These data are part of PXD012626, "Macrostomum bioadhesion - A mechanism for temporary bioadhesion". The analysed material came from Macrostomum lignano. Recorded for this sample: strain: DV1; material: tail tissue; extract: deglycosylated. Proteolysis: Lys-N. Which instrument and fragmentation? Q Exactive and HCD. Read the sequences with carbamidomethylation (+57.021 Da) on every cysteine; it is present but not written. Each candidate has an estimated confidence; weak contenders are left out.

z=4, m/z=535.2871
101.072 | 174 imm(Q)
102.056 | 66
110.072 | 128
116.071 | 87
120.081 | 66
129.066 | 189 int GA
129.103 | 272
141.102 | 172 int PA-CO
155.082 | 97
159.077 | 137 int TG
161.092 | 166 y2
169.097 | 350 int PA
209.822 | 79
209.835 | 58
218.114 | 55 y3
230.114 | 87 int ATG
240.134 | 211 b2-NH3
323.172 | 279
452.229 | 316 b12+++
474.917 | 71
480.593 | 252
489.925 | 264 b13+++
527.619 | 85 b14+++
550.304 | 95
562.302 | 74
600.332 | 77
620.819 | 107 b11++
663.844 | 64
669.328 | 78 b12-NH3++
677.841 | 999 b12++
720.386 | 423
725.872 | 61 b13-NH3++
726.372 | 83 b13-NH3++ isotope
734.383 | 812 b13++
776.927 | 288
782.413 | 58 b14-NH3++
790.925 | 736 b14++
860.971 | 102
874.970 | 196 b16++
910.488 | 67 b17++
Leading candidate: KQWRDGRGAGQNIIPAATGAA
Match confidence: 90%
PTMs: none | Molecular formula: C91H148N32O28 | Calculated mass: 2137.1141 Da | Explained intensity: 68% | Backbone bonds with an ion: 8 of 20 | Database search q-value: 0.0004 | Neutral mass: 2137.119 Da